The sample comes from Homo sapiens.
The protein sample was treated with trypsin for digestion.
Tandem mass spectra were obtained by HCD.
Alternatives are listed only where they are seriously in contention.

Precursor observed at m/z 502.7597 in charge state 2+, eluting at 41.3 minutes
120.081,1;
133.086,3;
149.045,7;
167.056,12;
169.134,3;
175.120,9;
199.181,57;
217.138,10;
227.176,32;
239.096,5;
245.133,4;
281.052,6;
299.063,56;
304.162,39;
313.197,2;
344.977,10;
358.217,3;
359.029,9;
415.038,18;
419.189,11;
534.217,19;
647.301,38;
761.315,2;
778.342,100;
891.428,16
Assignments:
m/z 175.12: y1
m/z 199.18: a2
m/z 217.14: internal LM-CO
m/z 227.18: b2
m/z 245.13: internal LM
m/z 304.16: y2
m/z 358.22: b3
m/z 419.19: y3
m/z 534.22: y4
m/z 647.30: y5
m/z 761.32: y6-NH3
m/z 778.34: y6
m/z 891.43: y7
Peptide candidates:
* LLMLDDQ[Deamidated]R [almost certain]
PTMs: deamidation on Q7 | Elemental formula: C42H73N11O15S | Precursor mass error: +4.0 ppm | Matched intensity: 72% | Cleavages seen: 7 of 7 | From protein: Lysosomal acid glucosylceramidase (GBA1, P04062) | Location: 317-324 | Organism: Homo sapiens